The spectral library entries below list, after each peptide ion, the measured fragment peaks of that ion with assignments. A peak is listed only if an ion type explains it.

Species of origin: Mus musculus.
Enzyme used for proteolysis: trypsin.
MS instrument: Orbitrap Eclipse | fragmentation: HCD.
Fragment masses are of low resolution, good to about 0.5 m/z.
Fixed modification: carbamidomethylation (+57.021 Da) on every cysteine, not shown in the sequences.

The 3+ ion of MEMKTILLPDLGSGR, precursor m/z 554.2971
261.18	3	b2
587.30	42	b10^2+
700.41	100	y13^2+
847.49	91	b7
848.38	12	b7 isotope
Probability: 0.98

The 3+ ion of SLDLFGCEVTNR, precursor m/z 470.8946
288.22	100	a3
316.06	21	b3
390.16	61	y3
429.25	11	b4
489.27	44	y4
490.40	10	y4 isotope
618.41	38	y5
835.47	23	y7
982.43	10	y8
Probability: 0.99

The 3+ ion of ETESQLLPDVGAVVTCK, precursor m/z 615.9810
213.10	53	b2-H2O
307.17	13	y2
408.18	23	y3
507.30	43	y4
523.35	100	y10^2+
579.82	11	y11^2+
606.35	26	y5
610.31	17	precursor-H2O^3+
670.22	28	b6-H2O or b13^2+
677.41	14	y6
734.38	55	y7
735.37	14	y7 isotope
761.39	12	b15-H2O^2+
801.40	18	b7
833.37	24	y8
948.48	17	y9
1045.54	71	y10
1046.58	23	y10 isotope
Probability: 0.99

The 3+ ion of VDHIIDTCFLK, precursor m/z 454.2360
242.19	13	y2-H2O
260.24	27	y2
284.33	12	y4^2+
347.37	11	b6^2+
352.19	100	b3
353.15	15	b3 isotope
397.65	21	b7^2+
407.27	51	y3
408.24	12	y3 isotope
437.33	36	a4
465.28	68	b4
550.29	14	y4-NH3
567.32	71	y4
568.45	17	y4 isotope
573.88	11	y9^2+
578.27	18	b5
631.48	40	y10^2+
668.45	66	y5
693.46	35	b6
783.40	84	y6
784.48	27	y6 isotope
794.34	18	b7
896.48	34	y7
1009.59	23	y8
Probability: 0.99